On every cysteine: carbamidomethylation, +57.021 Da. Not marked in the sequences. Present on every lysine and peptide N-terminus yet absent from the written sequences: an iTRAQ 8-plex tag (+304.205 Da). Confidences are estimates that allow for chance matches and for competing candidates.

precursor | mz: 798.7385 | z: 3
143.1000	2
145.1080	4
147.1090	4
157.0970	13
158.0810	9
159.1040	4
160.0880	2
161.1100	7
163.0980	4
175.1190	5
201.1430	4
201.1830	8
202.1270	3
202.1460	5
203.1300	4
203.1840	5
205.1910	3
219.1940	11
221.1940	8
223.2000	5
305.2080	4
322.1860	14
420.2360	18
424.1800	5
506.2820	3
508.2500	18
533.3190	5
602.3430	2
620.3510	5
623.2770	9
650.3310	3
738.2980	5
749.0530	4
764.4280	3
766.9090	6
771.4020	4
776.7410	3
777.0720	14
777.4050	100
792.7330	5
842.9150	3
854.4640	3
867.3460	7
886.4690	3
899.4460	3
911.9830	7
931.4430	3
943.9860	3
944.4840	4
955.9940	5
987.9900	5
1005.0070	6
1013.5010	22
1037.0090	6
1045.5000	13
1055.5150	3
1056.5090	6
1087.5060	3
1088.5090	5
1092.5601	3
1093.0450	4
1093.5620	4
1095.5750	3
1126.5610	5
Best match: DISM[Oxidation]QSIKEDDGEFR (high, 99%)
Molecular formula: C87[13C]14H164N26[15N]2O36S | Calculated monoisotopic mass: 2393.1994 Da | Precursor mass error: -2.4 ppm | Backbone bonds with an ion: 10 of 14 | Protein match: Coenzyme Q-binding protein COQ10 START domain-containing protein (PHATRDRAFT_31407, B7FR91) | Position in protein: 426-440 | Organism: Phaeodactylum tricornutum | Stretches of unproven order: M4-I7, G12-E13
Ion assignments: 175.1190: y1 | 322.1860: y2 | 508.2500: y4 | 623.2770: y5 | 738.2980: y6 | 867.3460: y7 | 650.3310: y8++ | 931.4430: y13++ | 987.9900: y14++ | 420.2360: b1 | 533.3190: b2 | 620.3510: b3 | 1095.5750: b7 | 764.4280: b8++ | 886.4690: b10++ | 943.9860: b11++ | 1037.0090: b13++ | 899.4460: y13-CH4SO++ | 955.9940: y14-CH4SO++ | 602.3430: b3-H2O | 777.4050: p-CH4SO+++ | 792.7330: p-H2O+++ | 944.4840: b11++ isotope

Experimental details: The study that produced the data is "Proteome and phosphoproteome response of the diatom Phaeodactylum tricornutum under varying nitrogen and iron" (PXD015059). The sample comes from Phaeodactylum tricornutum. Recorded for this sample: material: cells. Protease: trypsin. Instrument = LTQ Orbitrap Velos.